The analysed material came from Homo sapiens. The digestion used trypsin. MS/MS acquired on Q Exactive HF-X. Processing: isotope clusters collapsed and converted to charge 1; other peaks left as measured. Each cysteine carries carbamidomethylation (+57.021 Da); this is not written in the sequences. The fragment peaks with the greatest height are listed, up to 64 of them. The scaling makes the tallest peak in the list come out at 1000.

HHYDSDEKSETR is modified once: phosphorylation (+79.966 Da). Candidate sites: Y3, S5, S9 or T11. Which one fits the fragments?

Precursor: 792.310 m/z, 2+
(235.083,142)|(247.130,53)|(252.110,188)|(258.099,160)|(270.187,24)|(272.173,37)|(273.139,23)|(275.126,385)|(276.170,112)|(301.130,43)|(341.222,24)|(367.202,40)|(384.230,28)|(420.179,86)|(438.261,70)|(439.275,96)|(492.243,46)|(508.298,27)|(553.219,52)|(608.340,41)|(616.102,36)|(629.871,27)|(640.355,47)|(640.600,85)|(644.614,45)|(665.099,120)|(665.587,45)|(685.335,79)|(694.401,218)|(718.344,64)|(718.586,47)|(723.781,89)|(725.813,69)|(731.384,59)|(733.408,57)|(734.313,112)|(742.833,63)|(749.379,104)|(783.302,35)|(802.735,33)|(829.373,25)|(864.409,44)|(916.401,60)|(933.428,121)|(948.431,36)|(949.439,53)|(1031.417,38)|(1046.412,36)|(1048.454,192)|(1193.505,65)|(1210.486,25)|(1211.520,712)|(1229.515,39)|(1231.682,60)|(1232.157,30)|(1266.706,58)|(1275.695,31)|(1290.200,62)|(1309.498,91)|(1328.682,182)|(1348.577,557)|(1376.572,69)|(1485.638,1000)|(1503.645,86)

Localized to S5: HHYDS(ph)DEKSETR. The fragment evidence, b4 at 553.219 and y8 at 1031.417, agrees with S5 but not with Y3. The assignment to S5 agrees with y4 at 492.243, y6 at 749.379 and y7 at 864.409, while the assignment to S9 does not. Modification at S5 explains y2 at 276.170, y4 at 492.243 and y6 at 749.379; modification at T11 does not.

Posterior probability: 99%
Ion assignments: 276.170 [y2] | 492.243 [y4] | 749.379 [y6] | 864.409 [y7] | 1031.417 [y8] | 1309.498 [y10] | 723.781 [y11^2] | 275.126 [b2] | 553.219 [b4] | 933.428 [y8-H3PO4] | 1048.454 [y9-H3PO4] | 1211.520 [y10-H3PO4] | 1348.577 [y11-H3PO4] | 420.179 [b3-H2O] | 1210.486 [b10-H3PO4] | 247.130 [a2] | 783.302 [prec-H2O^2] | 301.130 [internal HY]